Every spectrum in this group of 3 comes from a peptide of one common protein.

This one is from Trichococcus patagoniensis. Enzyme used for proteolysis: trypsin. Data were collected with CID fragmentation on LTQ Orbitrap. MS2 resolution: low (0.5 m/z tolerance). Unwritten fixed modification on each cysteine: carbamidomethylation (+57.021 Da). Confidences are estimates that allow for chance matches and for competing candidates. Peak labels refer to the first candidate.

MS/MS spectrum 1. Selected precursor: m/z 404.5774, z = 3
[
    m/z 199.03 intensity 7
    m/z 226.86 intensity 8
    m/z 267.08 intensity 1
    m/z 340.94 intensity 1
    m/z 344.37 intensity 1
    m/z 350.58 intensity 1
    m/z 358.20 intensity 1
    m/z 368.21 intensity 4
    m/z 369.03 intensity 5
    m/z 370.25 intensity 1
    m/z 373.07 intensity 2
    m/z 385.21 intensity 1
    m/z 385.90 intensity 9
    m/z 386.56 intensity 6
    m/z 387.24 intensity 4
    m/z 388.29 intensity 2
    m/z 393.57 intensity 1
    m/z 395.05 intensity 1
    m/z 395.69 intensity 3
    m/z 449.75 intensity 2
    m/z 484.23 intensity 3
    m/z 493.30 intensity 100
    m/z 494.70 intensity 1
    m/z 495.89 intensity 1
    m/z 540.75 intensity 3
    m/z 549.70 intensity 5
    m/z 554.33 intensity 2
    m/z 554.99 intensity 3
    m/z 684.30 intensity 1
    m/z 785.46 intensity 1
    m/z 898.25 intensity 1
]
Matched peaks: 226.86 b2, 484.23 y8-H2O^2, 493.30 y8^2, 540.75 y9-H2O^2, 549.70 y9^2, 785.46 y6
Top candidate: LISLTYFAKR 0.99

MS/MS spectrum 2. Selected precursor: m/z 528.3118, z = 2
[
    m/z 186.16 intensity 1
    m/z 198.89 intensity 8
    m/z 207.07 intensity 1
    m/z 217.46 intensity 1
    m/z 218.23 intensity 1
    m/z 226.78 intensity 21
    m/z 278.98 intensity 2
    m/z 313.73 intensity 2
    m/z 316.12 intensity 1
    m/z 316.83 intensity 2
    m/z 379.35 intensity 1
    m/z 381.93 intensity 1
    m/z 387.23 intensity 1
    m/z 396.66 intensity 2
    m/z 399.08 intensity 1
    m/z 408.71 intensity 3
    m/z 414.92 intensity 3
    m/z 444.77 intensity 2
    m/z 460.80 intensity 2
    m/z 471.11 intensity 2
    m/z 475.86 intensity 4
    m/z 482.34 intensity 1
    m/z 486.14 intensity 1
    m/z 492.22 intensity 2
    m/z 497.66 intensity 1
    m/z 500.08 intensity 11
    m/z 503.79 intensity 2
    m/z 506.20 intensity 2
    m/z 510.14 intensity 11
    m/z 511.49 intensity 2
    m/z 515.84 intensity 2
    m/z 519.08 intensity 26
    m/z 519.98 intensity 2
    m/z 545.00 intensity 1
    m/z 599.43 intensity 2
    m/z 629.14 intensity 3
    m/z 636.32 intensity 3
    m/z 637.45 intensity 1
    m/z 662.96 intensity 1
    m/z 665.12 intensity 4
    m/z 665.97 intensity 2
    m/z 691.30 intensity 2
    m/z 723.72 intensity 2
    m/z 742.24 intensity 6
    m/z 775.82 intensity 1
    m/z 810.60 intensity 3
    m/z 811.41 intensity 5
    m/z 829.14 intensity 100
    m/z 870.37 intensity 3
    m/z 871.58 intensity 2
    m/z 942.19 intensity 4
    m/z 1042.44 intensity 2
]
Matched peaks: 198.89 a2, 226.78 b2, 414.92 y7^2, 500.08 a5, 510.14 b5-H2O, 519.08 precursor-H2O^2, 629.14 y5, 742.24 y6, 829.14 y7, 942.19 y8
Top candidate: LISLTYFAK 0.99

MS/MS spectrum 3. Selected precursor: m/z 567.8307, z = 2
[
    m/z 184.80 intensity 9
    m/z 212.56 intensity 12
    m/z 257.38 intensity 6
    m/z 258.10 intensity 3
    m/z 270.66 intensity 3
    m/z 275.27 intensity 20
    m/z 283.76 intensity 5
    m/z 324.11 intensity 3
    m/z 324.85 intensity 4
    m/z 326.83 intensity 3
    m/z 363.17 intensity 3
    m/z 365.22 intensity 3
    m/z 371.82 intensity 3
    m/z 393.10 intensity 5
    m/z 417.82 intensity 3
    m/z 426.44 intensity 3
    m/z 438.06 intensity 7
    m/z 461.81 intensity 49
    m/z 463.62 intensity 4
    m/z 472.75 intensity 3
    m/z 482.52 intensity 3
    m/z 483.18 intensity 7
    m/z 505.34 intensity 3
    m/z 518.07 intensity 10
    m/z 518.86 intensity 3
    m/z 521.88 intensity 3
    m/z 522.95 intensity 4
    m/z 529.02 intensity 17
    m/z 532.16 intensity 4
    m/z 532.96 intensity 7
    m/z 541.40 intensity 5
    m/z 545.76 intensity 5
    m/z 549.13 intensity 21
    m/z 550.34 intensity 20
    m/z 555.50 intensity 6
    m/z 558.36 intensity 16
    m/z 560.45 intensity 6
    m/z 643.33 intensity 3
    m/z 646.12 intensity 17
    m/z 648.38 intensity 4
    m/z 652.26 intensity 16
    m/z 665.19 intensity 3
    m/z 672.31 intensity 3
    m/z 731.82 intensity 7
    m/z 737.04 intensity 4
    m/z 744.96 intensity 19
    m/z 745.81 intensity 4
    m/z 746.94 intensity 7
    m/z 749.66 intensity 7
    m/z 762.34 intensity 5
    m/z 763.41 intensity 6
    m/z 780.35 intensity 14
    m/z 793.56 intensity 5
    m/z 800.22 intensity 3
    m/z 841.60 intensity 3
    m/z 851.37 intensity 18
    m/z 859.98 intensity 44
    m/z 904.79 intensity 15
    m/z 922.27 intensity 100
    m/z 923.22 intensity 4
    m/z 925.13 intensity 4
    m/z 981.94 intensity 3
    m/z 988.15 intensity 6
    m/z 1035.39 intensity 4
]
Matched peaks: 184.80 a2, 258.10 y2-NH3, 275.27 y2, 461.81 y8^2, 483.18 b5, 518.07 y9^2, 646.12 b6, 652.26 y5, 762.34 y6-H2O, 780.35 y6, 851.37 y7, 859.98 b8, 922.27 y8, 923.22 y8 M+1, 1035.39 y9
Top candidate: VIAAQYVDKK 0.99

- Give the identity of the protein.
  Purine operon repressor PurR (C8U37_10353, A0A2T5IPD0).

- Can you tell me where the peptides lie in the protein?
  LISLTYFAK (23-31), LISLTYFAKR (23-32), VIAAQYVDKK (121-130).

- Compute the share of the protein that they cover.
  20 out of 275 residues (7%).